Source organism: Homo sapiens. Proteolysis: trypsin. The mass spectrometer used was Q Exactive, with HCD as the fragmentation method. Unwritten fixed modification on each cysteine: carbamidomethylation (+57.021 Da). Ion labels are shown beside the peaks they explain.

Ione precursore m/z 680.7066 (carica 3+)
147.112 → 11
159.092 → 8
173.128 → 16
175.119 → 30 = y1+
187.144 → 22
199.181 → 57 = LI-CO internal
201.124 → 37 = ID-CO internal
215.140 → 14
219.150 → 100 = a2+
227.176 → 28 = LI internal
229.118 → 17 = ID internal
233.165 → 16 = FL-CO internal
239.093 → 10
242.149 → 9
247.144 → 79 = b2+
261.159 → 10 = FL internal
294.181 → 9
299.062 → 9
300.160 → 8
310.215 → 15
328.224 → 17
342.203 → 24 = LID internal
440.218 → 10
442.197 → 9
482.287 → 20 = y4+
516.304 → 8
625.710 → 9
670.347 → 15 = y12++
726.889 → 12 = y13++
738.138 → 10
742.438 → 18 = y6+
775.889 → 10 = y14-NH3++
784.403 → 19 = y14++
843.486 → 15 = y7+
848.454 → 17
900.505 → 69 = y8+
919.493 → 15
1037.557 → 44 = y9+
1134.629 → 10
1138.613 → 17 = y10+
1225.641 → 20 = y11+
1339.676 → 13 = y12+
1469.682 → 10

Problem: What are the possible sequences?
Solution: VFLIDLNSTHGTFLGHIR (99%)